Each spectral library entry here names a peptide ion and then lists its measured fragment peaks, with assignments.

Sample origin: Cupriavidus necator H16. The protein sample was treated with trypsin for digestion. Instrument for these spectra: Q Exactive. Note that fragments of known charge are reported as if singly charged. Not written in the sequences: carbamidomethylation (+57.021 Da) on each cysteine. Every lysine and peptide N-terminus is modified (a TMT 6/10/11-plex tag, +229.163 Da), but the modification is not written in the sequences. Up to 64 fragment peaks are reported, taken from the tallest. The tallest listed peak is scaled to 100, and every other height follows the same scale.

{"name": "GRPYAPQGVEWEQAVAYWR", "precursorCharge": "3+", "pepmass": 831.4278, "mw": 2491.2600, "mz": [101.072, 102.056, 110.072, 112.088, 115.088, 120.082, 136.077, 143.119, 144.078, 158.094, 159.093, 173.151, 175.120, 226.120, 230.172, 257.163, 283.142, 285.157, 338.213, 344.175, 361.201, 376.278, 387.729, 443.295, 524.264, 595.301, 686.384, 694.371, 729.432, 746.455, 757.424, 765.408, 774.449, 871.502, 893.467, 971.568, 999.564, 1022.509, 1028.591, 1039.557, 1056.584, 1127.651, 1127.659, 1155.654, 1208.590, 1256.698, 1267.664, 1284.696, 1319.614, 1337.631, 1442.779, 1470.776, 1493.721, 1507.760, 1599.821, 1659.989, 1699.887, 1718.813, 1727.879, 1798.915, 1897.984, 1969.019, 2319.123, 2337.154], "height": [9, 8, 12, 10, 9, 12, 21, 5, 8, 7, 51, 6, 48, 9, 42, 10, 10, 7, 5, 14, 9, 25, 7, 5, 8, 23, 11, 17, 7, 22, 30, 26, 14, 7, 36, 23, 23, 40, 12, 9, 53, 8, 36, 26, 32, 24, 8, 100, 6, 22, 11, 23, 8, 6, 50, 5, 11, 7, 39, 30, 13, 11, 11, 59], "annotation": ["Imm-Q", "Imm-E", "", "Imm-R-NH3", "", "", "Imm-Y", "", "", "y1-NH3", "Imm-W", "", "y1", "PQ internal", "tag ion", "", "PQG internal", "QGV internal", "", "y2-NH3", "y2", "", "b5++", "b2", "y3", "y4", "b4-NH3", "y5", "", "a5", "b5-NH3", "y6", "b5", "b6", "y7", "a7", "b7", "y8", "a8", "b8-NH3", "b8", "", "a9", "b9", "y9", "a10", "b10-NH3", "b10", "y10-H2O", "y10", "a11", "b11", "y12", "", "b12", "", "a13", "", "b13", "b14", "b15", "b16", "", ""]}
Certainty: confident, 99%

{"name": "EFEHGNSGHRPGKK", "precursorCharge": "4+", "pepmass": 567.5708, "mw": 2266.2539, "mz": [101.072, 110.072, 120.082, 155.127, 156.124, 158.094, 159.114, 173.151, 175.120, 198.089, 230.172, 243.111, 269.126, 313.150, 331.221, 340.164, 358.175, 359.215, 376.278, 447.315, 453.249, 506.284, 545.329, 546.276, 607.331, 635.327, 645.341, 661.411, 663.420, 686.349, 733.493, 772.387, 791.379, 829.409, 887.613, 943.452, 1026.688, 1088.583, 1237.797, 1307.800, 1323.822, 1333.794, 1340.776, 1421.840, 1438.872, 1478.852, 1495.893, 1544.729, 1615.929, 1631.952, 1698.850, 1699.989, 1743.981, 1909.069, 1940.005, 1958.031, 2038.110, 2077.112, 2095.129, 2112.151, 2141.147, 2232.234, 2249.249, 2267.273], "height": [1, 11, 1, 3, 2, 2, 1, 2, 2, 3, 11, 1, 1, 1, 2, 6, 3, 3, 4, 1, 1, 2, 3, 1, 2, 7, 1, 7, 5, 1, 2, 4, 2, 2, 10, 2, 1, 3, 2, 1, 11, 2, 2, 1, 2, 3, 13, 2, 2, 5, 5, 6, 1, 3, 2, 8, 2, 2, 11, 45, 2, 4, 19, 100], "annotation": ["", "Imm-H", "Imm-F", "", "", "", "", "", "", "", "tag ion", "", "", "", "a1", "", "", "b1", "y1", "", "", "b2", "", "", "a3", "b3", "", "", "", "", "", "b4", "", "b5", "y4", "b6", "y5-NH3", "", "y7", "y8-NH3", "", "", "", "y9-NH3", "y9", "", "y10", "", "y11-NH3", "", "", "", "y12-H2O", "y13", "", "", "", "", "", "", "", "", "", "parent"]}
Certainty: confident, 99%